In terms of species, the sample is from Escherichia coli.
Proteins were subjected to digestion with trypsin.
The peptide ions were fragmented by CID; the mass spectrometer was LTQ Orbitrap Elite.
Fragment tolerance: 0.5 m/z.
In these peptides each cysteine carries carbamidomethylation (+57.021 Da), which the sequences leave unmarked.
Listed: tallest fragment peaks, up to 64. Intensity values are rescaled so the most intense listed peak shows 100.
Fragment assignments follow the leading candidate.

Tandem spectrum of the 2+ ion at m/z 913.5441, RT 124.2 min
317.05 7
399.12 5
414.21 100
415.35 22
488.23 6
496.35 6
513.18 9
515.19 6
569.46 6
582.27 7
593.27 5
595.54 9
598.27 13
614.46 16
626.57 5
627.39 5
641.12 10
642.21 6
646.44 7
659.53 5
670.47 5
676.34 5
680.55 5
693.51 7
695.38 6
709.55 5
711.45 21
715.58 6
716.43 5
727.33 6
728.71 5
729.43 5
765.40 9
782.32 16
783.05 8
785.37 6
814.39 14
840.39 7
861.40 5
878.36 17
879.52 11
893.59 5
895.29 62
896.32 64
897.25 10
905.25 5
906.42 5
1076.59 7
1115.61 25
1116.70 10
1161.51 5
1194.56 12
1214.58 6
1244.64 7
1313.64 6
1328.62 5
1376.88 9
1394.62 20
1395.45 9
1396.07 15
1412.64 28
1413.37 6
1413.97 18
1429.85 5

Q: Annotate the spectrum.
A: y4 (414.21) | b14 (1412.64) | y11 (1115.61) | y4 13C (415.35) | b7 (711.45) | b14-H2O (1394.62) | y6 (614.46) | b8 (782.32) | y8 (814.39) | b12-H2O (1194.56) | y11 13C (1116.70) | b8-NH3 (765.40) | b14-H2O 13C (1395.45) | y5 (513.18) | y3 (317.05) | b7-H2O (693.51) | y12 (1214.58) | b13 (1313.64) | y7 (727.33) | y5-NH3 (496.35) | y13 (1328.62) | b9-H2O (893.59) | y14 (1429.85)

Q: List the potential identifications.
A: IVLATNVAETSLTVPGIK [high, 99%]

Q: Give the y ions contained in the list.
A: y3, y4, y5, y6, y7, y8, y11, y12, y13 and y14.